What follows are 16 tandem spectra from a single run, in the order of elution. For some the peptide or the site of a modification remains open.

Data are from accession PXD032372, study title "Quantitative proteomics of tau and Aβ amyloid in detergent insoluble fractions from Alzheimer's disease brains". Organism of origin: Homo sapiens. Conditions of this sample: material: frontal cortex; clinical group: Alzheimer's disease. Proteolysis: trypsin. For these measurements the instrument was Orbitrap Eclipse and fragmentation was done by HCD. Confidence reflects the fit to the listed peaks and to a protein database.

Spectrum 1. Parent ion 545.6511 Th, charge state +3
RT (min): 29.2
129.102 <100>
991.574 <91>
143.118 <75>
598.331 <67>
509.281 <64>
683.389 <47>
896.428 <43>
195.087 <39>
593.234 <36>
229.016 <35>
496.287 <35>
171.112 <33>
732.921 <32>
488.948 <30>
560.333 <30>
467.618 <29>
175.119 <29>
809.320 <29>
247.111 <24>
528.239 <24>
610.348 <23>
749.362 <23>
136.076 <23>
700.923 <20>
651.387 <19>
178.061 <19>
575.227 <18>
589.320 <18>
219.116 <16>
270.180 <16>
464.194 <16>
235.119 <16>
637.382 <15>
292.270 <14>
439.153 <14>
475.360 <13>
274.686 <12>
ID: GLVM[+15.9949]VKPGSIKPHQK
Assignment confidence: 90%
Lower-ranked matches: none
Monoisotopic mass: 1633.9338 Da
What each peak is:
129.102 → y1-H2O
143.118 → a2
171.112 → b2
270.180 → b3
488.948 → y13+++
496.287 → y9++
509.281 → y4
560.333 → y10++
637.382 → y5
651.387 → y12-CH4SO++
683.389 → y12++
700.923 → y13-CH4SO++
732.921 → y13++
991.574 → y9

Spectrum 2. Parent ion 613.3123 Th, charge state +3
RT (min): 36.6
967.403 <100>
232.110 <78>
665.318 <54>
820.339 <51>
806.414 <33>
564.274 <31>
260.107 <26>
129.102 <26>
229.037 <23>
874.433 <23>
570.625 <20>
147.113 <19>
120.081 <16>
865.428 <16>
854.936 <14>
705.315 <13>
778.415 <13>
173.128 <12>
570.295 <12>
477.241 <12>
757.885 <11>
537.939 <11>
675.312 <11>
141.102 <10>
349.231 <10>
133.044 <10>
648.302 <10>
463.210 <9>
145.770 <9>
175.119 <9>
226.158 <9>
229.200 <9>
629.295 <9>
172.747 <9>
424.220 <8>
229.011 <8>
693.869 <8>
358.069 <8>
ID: KSQISADSGVSLTSSSQR
Assignment confidence: 90%
Lower-ranked matches: none
Monoisotopic mass: 1836.9177 Da
What each peak is:
175.119 → y1
424.220 → y8-H2O++
477.241 → y4
564.274 → y5
648.302 → y6-NH3
665.318 → y6
778.415 → y7
865.428 → y8
874.433 → b9

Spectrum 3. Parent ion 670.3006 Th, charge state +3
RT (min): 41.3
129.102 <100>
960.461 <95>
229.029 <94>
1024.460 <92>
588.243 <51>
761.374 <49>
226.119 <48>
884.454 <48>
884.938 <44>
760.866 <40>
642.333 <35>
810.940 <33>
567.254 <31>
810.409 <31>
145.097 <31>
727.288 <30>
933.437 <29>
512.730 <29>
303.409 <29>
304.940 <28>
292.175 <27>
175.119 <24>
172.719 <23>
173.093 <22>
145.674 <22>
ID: TAPSAGM[+15.9949]QPQPSLC[+57.0215]SSAM[+15.9949]R
Assignment confidence: 90%
Lower-ranked matches: none
Monoisotopic mass: 2007.8812 Da
What each peak is:
145.097 → a2
173.093 → b2
175.119 → y1
512.730 → y9++
567.254 → y5
588.243 → internal PSAGM[+15.9949]Q
727.288 → y6
960.461 → y9-CH4SO
1024.460 → y9

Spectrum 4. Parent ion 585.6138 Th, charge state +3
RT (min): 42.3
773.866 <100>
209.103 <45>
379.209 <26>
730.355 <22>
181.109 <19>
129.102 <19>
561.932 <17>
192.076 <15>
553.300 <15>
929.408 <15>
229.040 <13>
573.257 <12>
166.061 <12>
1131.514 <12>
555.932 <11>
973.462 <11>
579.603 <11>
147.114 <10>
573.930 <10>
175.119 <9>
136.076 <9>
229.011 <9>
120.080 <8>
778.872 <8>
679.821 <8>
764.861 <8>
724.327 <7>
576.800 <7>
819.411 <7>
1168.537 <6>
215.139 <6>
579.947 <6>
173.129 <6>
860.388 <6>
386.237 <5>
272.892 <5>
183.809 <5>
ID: AHSTARPFYTEDFGR
Assignment confidence: 99%
Lower-ranked matches: none
Monoisotopic mass: 1753.8172 Da
What each peak is:
120.080 → F immonium
136.076 → Y immonium
175.119 → y1
181.109 → a2
209.103 → b2
379.209 → y3
561.932 → y14+++
579.603 → prec-H2O+++
679.821 → y11++
724.327 → y6
730.355 → y12++
764.861 → y13-H2O++
773.866 → y13++
1131.514 → y9

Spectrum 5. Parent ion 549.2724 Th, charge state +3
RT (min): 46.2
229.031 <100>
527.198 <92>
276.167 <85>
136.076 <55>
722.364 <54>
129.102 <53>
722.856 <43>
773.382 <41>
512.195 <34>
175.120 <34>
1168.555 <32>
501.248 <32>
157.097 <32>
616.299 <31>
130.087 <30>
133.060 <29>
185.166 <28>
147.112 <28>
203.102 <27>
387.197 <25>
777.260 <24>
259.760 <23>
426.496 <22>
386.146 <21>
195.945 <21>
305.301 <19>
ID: TTDDIVLDRPEDTR
Assignment confidence: 90%
Lower-ranked matches: none
Monoisotopic mass: 1644.7955 Da
What each peak is:
175.120 → y1
203.102 → b2
276.167 → y2
387.197 → y6++
501.248 → y8++
722.364 → y12++
773.382 → y6

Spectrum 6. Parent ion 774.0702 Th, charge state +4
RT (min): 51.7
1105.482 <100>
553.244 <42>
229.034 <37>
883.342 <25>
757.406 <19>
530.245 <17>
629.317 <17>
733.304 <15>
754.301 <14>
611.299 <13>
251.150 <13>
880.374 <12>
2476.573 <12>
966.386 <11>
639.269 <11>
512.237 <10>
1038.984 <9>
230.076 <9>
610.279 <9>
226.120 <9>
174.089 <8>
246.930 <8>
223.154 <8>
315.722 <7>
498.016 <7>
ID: HLGSEDDETNDEESSTEIPQFSSC[+57.0215]SHR
Assignment confidence: 90%
Lower-ranked matches: none
Monoisotopic mass: 3092.2537 Da
What each peak is:
223.154 → a2
226.120 → internal PQ
230.076 → internal ND
251.150 → b2
553.244 → y9++
639.269 → b6
733.304 → y6
754.301 → b7
880.374 → y7
883.342 → b8
966.386 → b9-H2O
1105.482 → y9

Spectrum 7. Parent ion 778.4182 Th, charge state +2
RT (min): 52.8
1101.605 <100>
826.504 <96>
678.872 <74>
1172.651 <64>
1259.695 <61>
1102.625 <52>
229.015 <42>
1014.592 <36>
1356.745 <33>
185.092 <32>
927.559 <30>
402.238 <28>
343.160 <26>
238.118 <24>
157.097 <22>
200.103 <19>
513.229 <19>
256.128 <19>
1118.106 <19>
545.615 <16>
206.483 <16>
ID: GAAPSASSTPTIIASPK
Assignment confidence: 99%
Lower-ranked matches: none
Monoisotopic mass: 1554.8253 Da
What each peak is:
157.097 → internal PS-CO
185.092 → internal PS
200.103 → b3
238.118 → internal APS-H2O
256.128 → internal APS
343.160 → internal PSAS
402.238 → y4
678.872 → y14++
826.504 → y8
927.559 → y9
1014.592 → y10
1101.605 → y11
1172.651 → y12
1259.695 → y13
1356.745 → y14

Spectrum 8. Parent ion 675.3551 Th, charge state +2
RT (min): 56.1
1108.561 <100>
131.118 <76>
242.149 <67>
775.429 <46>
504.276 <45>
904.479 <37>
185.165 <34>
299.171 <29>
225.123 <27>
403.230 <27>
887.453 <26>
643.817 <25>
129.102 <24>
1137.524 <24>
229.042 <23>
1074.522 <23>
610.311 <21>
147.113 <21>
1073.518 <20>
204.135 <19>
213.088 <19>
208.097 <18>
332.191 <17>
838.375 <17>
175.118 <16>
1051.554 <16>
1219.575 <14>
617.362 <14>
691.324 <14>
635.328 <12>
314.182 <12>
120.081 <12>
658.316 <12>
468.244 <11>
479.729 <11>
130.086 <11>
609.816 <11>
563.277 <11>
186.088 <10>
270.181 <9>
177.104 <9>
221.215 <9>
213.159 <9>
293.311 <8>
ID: LQGFEGTLTAQGK
Assignment confidence: 99%
Lower-ranked matches: none
Monoisotopic mass: 1348.6987 Da
What each peak is:
120.081 → F immonium
129.102 → y1-H2O
130.086 → y1-NH3
147.113 → y1
186.088 → internal QG
204.135 → y2
225.123 → b2-NH3
242.149 → b2
299.171 → b3
314.182 → y3-H2O
332.191 → y3
403.230 → y4
504.276 → y5
609.816 → y12-H2O++
617.362 → y6
775.429 → y8
887.453 → y9-NH3
904.479 → y9
1051.554 → y10
1108.561 → y11

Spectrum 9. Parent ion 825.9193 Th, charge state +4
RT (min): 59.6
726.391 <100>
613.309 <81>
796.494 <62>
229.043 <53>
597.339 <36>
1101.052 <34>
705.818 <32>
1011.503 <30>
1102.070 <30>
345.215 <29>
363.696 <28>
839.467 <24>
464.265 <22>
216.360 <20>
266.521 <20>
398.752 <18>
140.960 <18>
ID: RGAAAADLLSSSPESQHGGTQSPGGGQPLLQPTK
Assignment confidence: 60%
Lower-ranked matches: none
What each peak is:
345.215 → y3
363.696 → b8++
398.752 → y7++
613.309 → b7
726.391 → b8
796.494 → y7
839.467 → b9
1011.503 → b21++
1101.052 → y22++

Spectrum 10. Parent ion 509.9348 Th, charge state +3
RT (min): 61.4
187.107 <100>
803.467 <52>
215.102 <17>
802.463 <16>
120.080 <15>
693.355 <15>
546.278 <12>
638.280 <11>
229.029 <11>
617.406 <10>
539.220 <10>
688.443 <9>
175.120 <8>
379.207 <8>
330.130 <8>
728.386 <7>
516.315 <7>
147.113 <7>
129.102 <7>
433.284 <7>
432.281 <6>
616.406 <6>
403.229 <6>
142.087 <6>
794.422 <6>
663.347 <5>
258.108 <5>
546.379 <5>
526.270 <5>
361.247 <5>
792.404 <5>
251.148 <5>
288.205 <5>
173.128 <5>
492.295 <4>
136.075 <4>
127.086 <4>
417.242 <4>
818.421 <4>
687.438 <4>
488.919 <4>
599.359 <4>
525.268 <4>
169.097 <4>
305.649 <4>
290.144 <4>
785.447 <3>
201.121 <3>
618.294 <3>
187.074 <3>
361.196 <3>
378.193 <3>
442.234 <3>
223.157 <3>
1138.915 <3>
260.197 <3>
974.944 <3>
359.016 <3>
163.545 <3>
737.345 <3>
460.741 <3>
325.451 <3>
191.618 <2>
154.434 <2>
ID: HLQINQTFEELR
Assignment confidence: 99%
Lower-ranked matches: none
Monoisotopic mass: 1526.7841 Da
What each peak is:
120.080 → F immonium
175.120 → y1
223.157 → a2
251.148 → b2
288.205 → y2
361.196 → b3-H2O
379.207 → b3
417.242 → y3
492.295 → b4
546.278 → y4
693.355 → y5
818.421 → b7-NH3
Looks chimeric with: SGHEQVVEM[+15.9949]LLDR, 3+, precursor 510.25. Ions: y2 290.144, y3 403.229, y4 516.315, b5 539.220, y5 663.347

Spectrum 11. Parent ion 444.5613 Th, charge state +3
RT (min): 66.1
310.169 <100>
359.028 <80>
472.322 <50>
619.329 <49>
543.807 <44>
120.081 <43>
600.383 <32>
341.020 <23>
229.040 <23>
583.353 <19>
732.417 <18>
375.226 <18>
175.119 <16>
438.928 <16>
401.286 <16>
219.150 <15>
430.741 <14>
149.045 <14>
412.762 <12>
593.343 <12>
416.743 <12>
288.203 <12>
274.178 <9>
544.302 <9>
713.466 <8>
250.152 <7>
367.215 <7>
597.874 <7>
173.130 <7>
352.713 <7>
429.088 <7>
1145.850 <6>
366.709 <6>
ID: [-17.0265]-QLLM[+15.9949]DLDVVMR
Assignment confidence: 85%
Lower-ranked matches: none
Monoisotopic mass: 1330.6625 Da
What each peak is:
175.119 → y1
310.169 → y5++
366.709 → y6++
619.329 → y5
732.417 → y6

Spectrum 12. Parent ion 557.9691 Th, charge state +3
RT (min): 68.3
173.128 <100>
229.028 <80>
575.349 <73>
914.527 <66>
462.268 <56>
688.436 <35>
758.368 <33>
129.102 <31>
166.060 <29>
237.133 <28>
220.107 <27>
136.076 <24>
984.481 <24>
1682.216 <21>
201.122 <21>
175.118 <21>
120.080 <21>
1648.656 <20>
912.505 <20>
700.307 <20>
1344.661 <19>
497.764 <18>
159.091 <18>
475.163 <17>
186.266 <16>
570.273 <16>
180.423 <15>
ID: ADDQTKVPEIISSIR
Assignment confidence: 90%
Lower-ranked matches: none
Monoisotopic mass: 1670.8839 Da
What each peak is:
175.118 → y1
462.268 → y4
575.349 → y5
688.436 → y6
758.368 → b7
914.527 → y8
984.481 → b9

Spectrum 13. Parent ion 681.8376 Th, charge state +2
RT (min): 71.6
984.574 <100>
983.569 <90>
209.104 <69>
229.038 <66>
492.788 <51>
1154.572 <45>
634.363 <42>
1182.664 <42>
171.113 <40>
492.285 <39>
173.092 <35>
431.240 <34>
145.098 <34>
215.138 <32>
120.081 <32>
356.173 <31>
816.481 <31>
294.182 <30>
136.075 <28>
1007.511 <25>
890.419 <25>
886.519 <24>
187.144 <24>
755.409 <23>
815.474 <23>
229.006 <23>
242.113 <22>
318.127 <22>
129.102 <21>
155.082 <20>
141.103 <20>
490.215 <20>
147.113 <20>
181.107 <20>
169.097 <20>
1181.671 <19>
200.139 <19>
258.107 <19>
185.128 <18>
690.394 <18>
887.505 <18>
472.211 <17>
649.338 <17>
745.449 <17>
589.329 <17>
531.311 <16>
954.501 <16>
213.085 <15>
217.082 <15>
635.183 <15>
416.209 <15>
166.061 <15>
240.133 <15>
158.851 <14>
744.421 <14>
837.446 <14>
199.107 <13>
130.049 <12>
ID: AHFLEAVDDAFK
Assignment confidence: 90%
Lower-ranked matches: none
Monoisotopic mass: 1361.6616 Da
What each peak is:
120.081 → F immonium
129.102 → y1-H2O
147.113 → y1
181.107 → a2
209.104 → b2
294.182 → y2
356.173 → b3
1007.511 → y9
1154.572 → y10
Looks chimeric with: ATSETLAADPTPAATIVHFK, 3+, precursor 681.03. Ions: b2 173.092, y3 431.240, b5 490.215, y7 815.474, y8 886.519, y9 983.569, y11 1181.671

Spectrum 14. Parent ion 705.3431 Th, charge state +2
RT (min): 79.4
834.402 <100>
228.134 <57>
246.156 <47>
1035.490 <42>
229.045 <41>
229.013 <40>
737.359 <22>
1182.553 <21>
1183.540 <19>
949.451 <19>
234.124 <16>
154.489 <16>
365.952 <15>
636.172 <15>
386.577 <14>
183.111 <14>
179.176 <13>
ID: INFSNPFSAADAR
Assignment confidence: 90%
Lower-ranked matches: none
Monoisotopic mass: 1408.6735 Da
What each peak is:
228.134 → b2
246.156 → y2
737.359 → y7
834.402 → y8
1035.490 → y10
1182.553 → y11

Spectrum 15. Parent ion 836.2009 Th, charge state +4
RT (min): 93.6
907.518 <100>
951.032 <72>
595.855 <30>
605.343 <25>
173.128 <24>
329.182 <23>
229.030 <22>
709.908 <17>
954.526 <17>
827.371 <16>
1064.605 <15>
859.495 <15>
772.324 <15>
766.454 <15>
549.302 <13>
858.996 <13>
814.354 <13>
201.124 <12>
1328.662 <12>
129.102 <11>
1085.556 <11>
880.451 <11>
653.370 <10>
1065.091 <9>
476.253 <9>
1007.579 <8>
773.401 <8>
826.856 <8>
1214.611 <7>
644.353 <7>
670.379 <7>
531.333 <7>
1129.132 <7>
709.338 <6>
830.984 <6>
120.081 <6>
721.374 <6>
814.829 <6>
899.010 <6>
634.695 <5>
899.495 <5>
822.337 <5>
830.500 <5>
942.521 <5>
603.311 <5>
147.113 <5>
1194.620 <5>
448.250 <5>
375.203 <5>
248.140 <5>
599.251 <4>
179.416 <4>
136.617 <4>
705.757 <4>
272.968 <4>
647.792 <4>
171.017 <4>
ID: KIGELEVGQMENISPGQIIDEPIRPVNIPR
Assignment confidence: 90%
Lower-ranked matches: none
Monoisotopic mass: 3340.7813 Da
What each peak is:
173.128 → internal IS-CO
201.124 → internal IS
531.333 → y9++
595.855 → y10++
605.343 → y16+++
653.370 → y11++
670.379 → b6
709.908 → y12++
721.374 → b13++
766.454 → y13++
858.996 → y15++
859.495 → y15++ iso1
899.010 → y16-NH3++
907.518 → y16++
942.521 → y17-NH3++
951.032 → y17++
954.526 → b9
1007.579 → y18++
1064.605 → y19++
1085.556 → b10
1129.132 → y20++
1214.611 → b11
1328.662 → b12

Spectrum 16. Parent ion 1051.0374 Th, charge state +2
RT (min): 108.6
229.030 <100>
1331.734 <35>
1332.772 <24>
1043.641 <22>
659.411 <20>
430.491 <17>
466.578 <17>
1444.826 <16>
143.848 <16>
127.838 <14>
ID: SDAGYYIC[+57.0215]QALTVAGSILAK
Assignment confidence: 60%
Lower-ranked matches: none
What each peak is:
659.411 → y7
1043.641 → y11
1331.734 → y13
1444.826 → y14